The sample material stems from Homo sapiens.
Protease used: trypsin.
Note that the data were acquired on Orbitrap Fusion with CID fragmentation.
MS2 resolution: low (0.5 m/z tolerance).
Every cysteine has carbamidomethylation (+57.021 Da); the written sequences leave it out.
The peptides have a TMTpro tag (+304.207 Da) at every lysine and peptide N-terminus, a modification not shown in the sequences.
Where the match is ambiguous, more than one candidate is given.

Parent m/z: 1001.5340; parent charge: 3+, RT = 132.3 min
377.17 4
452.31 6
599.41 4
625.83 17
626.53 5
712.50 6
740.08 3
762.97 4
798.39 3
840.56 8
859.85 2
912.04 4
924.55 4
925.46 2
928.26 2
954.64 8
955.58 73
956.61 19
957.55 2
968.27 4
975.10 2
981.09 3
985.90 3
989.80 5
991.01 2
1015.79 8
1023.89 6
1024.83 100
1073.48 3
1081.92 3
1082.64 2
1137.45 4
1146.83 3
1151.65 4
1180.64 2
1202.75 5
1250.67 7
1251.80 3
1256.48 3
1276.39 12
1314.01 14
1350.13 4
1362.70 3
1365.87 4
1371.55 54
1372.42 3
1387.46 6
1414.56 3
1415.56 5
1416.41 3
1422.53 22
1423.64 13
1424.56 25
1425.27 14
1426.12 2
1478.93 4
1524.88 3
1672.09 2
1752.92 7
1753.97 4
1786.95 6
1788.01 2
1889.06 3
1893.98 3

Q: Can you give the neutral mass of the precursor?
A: Result 3001.580 Da; calc: (m/z − 1.00728) × 3.

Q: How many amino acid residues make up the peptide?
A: 20 residues long.

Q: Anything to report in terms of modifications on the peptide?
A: No, none to report.

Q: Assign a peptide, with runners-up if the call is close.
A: FFLQDPQSQELDVQVKDDSR
Chance of being right: 99%
Competing matches: none

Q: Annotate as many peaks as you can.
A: 377.17: y3; 452.31: b1; 599.41: b2; 625.83: y8++; 712.50: b3; 740.08: y10++; 762.97: b10++; 840.56: b4; 912.04: y13++; 924.55: y5; 925.46: y5 isotope; 955.58: b5; 956.61: b5 isotope; 1015.79: y15-H2O++; 1024.83: y15++; 1151.65: y7; 1180.64: b7; 1202.75: y18++; 1256.48: b16++; 1276.39: y19++; 1314.01: b17++; 1365.87: y9; 1371.55: b18++; 1478.93: y10; 1524.88: b10; 1752.92: b12; 1753.97: b12 isotope